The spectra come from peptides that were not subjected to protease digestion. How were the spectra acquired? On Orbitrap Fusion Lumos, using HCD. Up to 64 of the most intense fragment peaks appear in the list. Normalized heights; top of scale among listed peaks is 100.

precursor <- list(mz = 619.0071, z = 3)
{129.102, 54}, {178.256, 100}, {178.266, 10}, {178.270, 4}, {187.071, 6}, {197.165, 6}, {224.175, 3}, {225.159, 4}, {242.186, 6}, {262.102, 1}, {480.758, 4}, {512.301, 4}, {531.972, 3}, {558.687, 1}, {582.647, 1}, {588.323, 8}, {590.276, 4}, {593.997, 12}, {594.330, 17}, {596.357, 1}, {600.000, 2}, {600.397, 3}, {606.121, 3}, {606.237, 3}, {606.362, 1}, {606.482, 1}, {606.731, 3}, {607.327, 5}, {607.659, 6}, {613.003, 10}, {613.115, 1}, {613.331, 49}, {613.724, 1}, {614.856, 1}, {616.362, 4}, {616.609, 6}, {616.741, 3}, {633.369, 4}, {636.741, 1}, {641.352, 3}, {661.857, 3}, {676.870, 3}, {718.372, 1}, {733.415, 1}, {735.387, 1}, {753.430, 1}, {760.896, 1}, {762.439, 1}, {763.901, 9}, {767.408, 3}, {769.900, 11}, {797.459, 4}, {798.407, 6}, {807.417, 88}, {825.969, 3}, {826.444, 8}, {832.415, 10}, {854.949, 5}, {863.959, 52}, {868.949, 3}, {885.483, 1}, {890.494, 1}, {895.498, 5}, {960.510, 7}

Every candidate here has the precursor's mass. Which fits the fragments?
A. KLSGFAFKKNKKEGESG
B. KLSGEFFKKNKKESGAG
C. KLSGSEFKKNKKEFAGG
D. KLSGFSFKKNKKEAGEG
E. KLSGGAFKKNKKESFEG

D: KLSGFSFKKNKKEAGEG.

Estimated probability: 99%
Assignments: 807.417 y15 2+; 863.959 y16 2+; 613.331 p-NH3 3+; 613.003 p-H2O 3+; 832.415 y8; 763.901 y14 2+; 960.510 y9; 242.186 b2; 798.407 y15-H2O 2+; 187.071 y2-H2O; 895.498 b8; 854.949 y16-H2O 2+; 480.758 y9 2+; 590.276 y6; 512.301 b9 2+; 633.369 b11 2+; 797.459 b14 2+; 225.159 b2-NH3; 661.857 y12 2+; 767.408 b7; 825.969 b15 2+; 224.175 b2-H2O; 718.372 y7; 735.387 y13 2+; 262.102 y3; 753.430 b13-NH3 2+; 890.494 b16 2+